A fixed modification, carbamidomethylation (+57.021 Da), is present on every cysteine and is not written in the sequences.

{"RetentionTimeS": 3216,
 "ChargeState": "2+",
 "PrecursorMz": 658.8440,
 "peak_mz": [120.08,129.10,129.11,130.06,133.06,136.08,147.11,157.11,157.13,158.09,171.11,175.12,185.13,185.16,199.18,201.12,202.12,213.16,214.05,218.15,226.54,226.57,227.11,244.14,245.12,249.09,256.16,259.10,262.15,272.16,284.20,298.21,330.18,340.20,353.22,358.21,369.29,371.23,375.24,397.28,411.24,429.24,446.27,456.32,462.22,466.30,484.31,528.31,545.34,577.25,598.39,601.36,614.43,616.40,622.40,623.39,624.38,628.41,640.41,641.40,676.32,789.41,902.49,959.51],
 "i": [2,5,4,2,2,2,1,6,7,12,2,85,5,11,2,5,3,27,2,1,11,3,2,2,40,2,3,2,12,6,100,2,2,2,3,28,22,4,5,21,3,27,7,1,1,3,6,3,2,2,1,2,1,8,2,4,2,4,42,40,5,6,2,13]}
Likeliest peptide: GSGGVGLIVDTEGR [firm, 99%]
Modifications: none; Theoretical neutral mass: 1315.6732 Da; Mass error: +0.2 ppm; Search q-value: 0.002; Protein: Large ribosomal subunit protein bL31 (rpmE, H9UAL5); Organism: Fervidobacterium pennivorans; Precursor neutral mass: 1315.673 Da; Order not fixed by the main ion series: G1-G4, T11-G13
Peaks accounted for:
mz,ion
129.11,imm(R)
157.11,y1-H2O
158.09,y1-NH3
175.12,y1
259.10,b4
462.22,y4
577.25,y5
676.32,y6
789.41,y7
902.49,y8
959.51,y9

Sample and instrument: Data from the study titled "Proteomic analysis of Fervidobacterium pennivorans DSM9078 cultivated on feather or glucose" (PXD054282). organism=Fervidobacterium pennivorans DSM 9078. The sample was digested using trypsin. Spectrometer: Orbitrap Exploris 480.